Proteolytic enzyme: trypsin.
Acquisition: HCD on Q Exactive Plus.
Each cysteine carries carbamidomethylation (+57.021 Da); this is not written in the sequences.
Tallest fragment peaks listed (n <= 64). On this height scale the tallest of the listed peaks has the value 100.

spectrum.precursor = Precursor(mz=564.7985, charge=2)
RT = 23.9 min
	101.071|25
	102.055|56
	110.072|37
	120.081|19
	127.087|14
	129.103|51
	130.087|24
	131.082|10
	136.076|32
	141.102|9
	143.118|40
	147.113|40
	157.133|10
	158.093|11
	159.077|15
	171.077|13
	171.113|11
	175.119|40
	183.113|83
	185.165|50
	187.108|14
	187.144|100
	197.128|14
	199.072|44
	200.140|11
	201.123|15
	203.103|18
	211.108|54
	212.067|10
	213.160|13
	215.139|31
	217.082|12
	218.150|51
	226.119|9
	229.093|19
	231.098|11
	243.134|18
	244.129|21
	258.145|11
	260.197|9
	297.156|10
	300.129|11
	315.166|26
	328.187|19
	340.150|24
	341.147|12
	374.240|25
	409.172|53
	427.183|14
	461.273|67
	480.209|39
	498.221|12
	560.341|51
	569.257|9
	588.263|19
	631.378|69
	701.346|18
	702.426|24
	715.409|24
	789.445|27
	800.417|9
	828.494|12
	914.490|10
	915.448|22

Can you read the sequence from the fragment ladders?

The precursor m/z of 564.7985 at charge 2+ translates to a neutral mass of 1127.582 Da.

y series, read from the C-terminus, starting from water plus a proton (19.018):
y1 147.113: +128.095 = K
y2 218.150: +71.037 = A
y ion 374.240: +156.090 = a gap that could be R, or G + V
y ion 461.273: +87.033 = S
y ion 560.341: +99.068 = V
y ion 631.378: +71.037 = A
y ion 789.445: +158.067 = a gap that could be A + S, or G + T
What is left from the last y ion to MH+: 339.14 = a gap, left open

Beginning at a proton (1.007), read the b ions from the N-terminus:
b ion 211.108: +210.101 = a gap, left open
b ion 340.150: +129.042 = E
b ion 427.183: +87.033 = S
b ion 498.221: +71.038 = A
b ion 569.257: +71.036 = A

What the steps support is [gap 210.101]ESAAVS[gap 156.090]AK; they leave the rest open.

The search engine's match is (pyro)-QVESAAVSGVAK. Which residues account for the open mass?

(pyro)-QV accounts for the 210.101 gap (calc. 210.100).
GV accounts for the 156.090 gap (calc. 156.090).
Calculated mass 1127.582 Da; observed 1127.582 Da.

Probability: 99%
Assigned peaks: {"imm. Q": 101.071, "imm. E": 102.055, "y1-H2O": 129.103, "y1-NH3": 130.087, "int(SA-CO)": 131.082, "int(AV-CO)": 143.118, "y1": 147.113, "int(SA)": 159.077, "int(AV)": 171.113, "a2": 183.113, "int(VS)": 187.108, "int(ES-H2O)": 199.072, "y2-H2O": 200.140, "y2-NH3": 201.123, "b2": 211.108, "int(ES)": 217.082, "y2": 218.150, "int(VSG-H2O)": 226.119, "int(VSG)": 244.129, "int(AVS)": 258.145, "int(AVSG)": 315.166, "b3": 340.150, "y4": 374.240, "b4-H2O": 409.172, "b4": 427.183, "y5": 461.273, "b5-H2O": 480.209, "b5": 498.221, "y6": 560.341, "b6": 569.257, "y7": 631.378, "y9": 789.445}